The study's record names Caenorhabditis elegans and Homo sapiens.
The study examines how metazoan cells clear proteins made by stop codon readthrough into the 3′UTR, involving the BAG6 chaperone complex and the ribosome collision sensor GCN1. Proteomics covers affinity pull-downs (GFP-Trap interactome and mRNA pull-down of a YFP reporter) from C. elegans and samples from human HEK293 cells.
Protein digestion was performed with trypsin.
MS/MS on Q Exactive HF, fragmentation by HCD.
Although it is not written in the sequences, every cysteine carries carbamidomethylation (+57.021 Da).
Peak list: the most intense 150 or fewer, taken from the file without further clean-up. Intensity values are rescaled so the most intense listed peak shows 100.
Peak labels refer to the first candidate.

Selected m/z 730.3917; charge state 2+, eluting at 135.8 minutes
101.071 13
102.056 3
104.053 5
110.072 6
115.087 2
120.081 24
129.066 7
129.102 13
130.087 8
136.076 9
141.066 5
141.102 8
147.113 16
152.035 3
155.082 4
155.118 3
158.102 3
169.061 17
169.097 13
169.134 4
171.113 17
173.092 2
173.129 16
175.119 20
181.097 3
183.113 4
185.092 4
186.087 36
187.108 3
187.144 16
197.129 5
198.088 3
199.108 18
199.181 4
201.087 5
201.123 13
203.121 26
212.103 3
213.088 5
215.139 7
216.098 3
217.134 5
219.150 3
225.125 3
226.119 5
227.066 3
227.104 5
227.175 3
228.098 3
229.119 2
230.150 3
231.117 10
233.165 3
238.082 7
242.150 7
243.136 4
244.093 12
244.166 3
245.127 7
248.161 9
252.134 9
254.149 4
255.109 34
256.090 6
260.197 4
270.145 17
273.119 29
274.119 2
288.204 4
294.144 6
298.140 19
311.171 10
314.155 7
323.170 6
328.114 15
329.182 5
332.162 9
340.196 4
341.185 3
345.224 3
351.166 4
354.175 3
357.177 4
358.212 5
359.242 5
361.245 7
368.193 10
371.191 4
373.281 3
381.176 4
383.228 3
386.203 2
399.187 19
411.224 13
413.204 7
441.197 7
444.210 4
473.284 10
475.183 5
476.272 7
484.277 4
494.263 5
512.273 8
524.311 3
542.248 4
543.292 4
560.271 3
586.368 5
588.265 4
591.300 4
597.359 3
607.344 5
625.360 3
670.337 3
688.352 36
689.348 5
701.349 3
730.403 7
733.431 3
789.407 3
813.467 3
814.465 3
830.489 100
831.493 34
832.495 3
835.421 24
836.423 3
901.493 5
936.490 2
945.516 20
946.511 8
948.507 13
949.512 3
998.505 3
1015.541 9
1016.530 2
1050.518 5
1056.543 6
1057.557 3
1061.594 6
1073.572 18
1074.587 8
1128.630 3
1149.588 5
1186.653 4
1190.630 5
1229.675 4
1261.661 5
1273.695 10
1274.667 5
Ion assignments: 147.11 -> y1+ +K, 248.16 -> y2+ +T, 361.25 -> y3+ +I, 476.27 -> y4+ +D, 591.30 -> y5+ +D, 688.35 -> y6+ +P, 835.42 -> y7+ +F, 948.51 -> y8+ +L, 1061.59 -> y9+ +L, 1190.63 -> y10+ +E, 1261.66 -> y11+ +A, 199.11 -> b2+ +TP, 270.15 -> b3+ +A, 399.19 -> b4+ +E, 512.27 -> b5+ +L, 625.36 -> b6+ +L, 129.10 -> y1-H2O+, 130.09 -> y1-NH3+, 230.15 -> y2-H2O+, 670.34 -> y6-H2O+, 181.10 -> b2-H2O+, 252.13 -> b3-H2O+, 381.18 -> b4-H2O+, 494.26 -> b5-H2O+, 607.34 -> b6-H2O+, 171.11 -> a2+, 242.15 -> a3+, 371.19 -> a4+, 484.28 -> a5+, 597.36 -> a6+, 298.14 -> internal PAE, 328.11 -> internal PDD, 358.21 -> internal LFP, 411.22 -> internal PAEL, 441.20 -> internal PDDI, 475.18 -> internal FPDD, 524.31 -> internal PAELL, 542.25 -> internal PDDIT, 102.06 -> imm. E, 120.08 -> imm. F, 836.42 -> y7+ M+1, 949.51 -> y8+ M+1
Leading candidate: TPAELLFPDDITK
Confidence: firm, 99%
Other contenders: none close
Modified residues: none; Chemical formula: C67H106N14O22; Precursor mass error: +5.6 ppm; Bonds covered: 11 of 12; Protein match: Putative acid phosphatase 5 (pho-5, Q10944); Observed mass: 1458.769 Da; Order taken from the database: T1-P2